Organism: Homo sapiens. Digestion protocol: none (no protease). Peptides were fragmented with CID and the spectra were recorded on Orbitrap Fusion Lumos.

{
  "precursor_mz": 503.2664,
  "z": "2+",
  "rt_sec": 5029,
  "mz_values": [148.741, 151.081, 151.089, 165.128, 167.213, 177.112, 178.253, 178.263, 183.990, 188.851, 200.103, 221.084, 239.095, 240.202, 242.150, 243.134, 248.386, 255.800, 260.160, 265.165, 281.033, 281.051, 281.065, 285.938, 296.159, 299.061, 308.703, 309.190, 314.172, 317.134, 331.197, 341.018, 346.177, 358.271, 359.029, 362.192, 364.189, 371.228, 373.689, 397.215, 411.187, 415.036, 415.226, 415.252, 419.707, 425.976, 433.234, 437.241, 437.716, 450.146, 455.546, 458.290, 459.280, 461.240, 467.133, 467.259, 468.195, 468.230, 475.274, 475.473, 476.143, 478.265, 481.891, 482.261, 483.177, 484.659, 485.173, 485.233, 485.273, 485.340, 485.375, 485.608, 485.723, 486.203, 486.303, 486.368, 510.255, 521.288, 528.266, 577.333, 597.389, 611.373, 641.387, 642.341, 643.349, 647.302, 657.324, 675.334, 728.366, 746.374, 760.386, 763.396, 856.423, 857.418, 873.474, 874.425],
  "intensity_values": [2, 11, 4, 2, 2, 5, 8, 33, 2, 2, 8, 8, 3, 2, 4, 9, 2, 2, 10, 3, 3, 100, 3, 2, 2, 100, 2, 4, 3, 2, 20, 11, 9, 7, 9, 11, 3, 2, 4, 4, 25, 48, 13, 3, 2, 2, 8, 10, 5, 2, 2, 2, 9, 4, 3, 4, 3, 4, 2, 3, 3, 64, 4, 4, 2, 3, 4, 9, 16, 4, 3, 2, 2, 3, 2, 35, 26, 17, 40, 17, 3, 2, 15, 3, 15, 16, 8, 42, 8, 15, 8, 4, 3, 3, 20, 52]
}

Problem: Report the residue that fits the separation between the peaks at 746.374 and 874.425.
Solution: Between the peaks lies a gap of 128.051, matching glutamine (Q), for which the residue mass is 128.059.

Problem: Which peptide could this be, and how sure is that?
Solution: EIADVFAQI
How sure: 0.99

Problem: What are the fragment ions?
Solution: 242.150 = y(2)-H2O | 243.134 = b(2) | 260.160 = y(2) | 296.159 = b(3)-H2O | 314.172 = b(3) | 331.197 = y(3) | 411.187 = b(4)-H2O | 461.240 = y(4)-NH3 | 478.265 = y(4) | 510.255 = b(5)-H2O | 528.266 = b(5) | 577.333 = y(5) | 657.324 = b(6)-H2O | 675.334 = b(6) | 728.366 = b(7)-H2O | 746.374 = b(7) | 763.396 = y(7) | 856.423 = b(8)-H2O | 874.425 = b(8)